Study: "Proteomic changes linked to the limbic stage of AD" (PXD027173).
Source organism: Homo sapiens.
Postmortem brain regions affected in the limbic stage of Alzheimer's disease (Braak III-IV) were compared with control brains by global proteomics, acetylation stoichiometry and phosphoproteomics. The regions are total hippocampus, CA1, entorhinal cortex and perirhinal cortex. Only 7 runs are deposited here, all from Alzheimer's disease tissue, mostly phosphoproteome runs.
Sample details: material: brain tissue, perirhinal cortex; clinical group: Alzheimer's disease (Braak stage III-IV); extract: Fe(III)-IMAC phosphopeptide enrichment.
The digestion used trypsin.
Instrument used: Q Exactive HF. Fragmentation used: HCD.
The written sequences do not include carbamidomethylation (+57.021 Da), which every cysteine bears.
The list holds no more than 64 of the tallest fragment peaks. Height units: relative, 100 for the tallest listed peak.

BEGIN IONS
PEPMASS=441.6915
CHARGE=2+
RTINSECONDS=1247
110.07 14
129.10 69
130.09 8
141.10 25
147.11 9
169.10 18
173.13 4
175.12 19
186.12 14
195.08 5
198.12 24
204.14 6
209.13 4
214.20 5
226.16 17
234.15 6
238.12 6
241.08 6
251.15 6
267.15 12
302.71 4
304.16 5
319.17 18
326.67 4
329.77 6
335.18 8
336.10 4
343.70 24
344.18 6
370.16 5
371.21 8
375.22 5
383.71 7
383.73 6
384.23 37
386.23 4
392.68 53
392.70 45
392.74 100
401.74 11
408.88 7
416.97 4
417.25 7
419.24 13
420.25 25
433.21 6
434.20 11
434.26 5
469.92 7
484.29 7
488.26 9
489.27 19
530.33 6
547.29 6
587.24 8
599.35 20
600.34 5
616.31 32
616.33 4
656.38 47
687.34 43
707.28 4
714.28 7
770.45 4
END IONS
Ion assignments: 175.12 -> y_1, 319.17 -> y_3, 434.20 -> y_4, 547.29 -> y_5, 714.28 -> y_6, 169.10 -> b_2, 336.10 -> b_3, 616.31 -> y_6-H3PO4, 687.34 -> y_7-H3PO4, 344.18 -> y_7-H3PO4++, 238.12 -> b_3-H3PO4, 141.10 -> a_2, 392.70 -> prec-H3PO4++
Proposed peptide: PAS(ph)LDSGR 0.90; or PAS(ph)SSTPR 0.10
The fragments do not clearly separate these candidates.
Formula: C32H56N11O16P; Calculated monoisotopic mass: 881.3644 Da; Precursor mass error: +4.6 ppm; Cleavages seen: 5 of 7; From protein: Girdin (CCDC88A, Q3V6T2); Location: 1585-1592; Taxon: Homo sapiens; Measured neutral mass: 881.368 Da; Residues the ladder does not order: P1-A2, S6-G7